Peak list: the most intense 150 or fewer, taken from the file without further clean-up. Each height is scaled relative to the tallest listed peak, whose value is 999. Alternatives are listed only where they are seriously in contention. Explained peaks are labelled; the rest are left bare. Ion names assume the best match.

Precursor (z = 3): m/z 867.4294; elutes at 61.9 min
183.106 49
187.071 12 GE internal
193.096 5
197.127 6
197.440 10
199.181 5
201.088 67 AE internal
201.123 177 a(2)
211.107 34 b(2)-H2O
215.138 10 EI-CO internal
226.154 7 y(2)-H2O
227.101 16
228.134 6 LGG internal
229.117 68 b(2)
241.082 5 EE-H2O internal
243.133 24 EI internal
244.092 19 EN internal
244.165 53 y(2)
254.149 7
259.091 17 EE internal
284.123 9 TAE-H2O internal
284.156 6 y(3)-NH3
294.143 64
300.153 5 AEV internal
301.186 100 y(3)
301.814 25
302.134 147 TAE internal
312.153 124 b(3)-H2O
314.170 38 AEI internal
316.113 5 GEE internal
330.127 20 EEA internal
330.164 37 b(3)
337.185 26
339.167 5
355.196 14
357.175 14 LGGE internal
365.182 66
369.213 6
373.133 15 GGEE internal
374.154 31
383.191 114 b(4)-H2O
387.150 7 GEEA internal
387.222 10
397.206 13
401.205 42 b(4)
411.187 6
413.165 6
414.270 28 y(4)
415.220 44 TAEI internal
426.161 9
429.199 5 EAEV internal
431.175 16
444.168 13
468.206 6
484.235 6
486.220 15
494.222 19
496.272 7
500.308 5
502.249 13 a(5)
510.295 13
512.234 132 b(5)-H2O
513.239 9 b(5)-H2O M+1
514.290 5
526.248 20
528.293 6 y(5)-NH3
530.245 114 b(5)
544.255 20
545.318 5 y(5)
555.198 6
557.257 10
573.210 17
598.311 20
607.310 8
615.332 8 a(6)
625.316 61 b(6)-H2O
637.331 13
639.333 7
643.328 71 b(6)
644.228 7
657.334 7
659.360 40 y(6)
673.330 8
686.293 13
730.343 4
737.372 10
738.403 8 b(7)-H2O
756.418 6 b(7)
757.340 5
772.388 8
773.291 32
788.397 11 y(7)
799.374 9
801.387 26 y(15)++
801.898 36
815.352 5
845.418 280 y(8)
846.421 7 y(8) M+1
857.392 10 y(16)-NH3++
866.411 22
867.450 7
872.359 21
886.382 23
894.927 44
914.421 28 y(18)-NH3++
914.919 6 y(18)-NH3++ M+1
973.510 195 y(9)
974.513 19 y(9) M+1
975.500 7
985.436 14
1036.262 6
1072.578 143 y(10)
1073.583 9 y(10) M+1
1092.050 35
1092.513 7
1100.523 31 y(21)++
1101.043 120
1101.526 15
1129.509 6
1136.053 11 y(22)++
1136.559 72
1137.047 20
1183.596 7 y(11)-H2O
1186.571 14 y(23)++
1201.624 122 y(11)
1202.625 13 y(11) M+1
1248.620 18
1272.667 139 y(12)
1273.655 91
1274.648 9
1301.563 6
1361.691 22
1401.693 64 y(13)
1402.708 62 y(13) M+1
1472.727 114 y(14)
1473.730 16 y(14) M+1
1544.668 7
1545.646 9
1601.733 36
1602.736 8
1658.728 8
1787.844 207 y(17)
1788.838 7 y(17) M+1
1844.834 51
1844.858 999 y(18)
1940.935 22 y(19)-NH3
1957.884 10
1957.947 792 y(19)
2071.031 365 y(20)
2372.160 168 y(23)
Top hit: EVTAEILGGEEAEAEVKGENMLGPK 99%
Modified residues: none
Chemical formula: C110H182N28O42S
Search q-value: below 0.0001
From protein: Uncharacterized protein (SMACR_07351, A0A8S8ZNR5)
Location: 553-577
Organism: Sordaria macrospora
Precursor neutral mass: 2599.266 Da

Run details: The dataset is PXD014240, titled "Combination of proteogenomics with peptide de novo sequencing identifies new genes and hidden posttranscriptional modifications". The origin of the sample is Sordaria macrospora. Sample details: strain: R19027 (wild type); genotype: wild type; genome: PRJNA391581; material: mycelium; time: 7 days; medium: BMM liquid medium; method: trypsin digestion, pH 8. The proteins were cleaved with trypsin.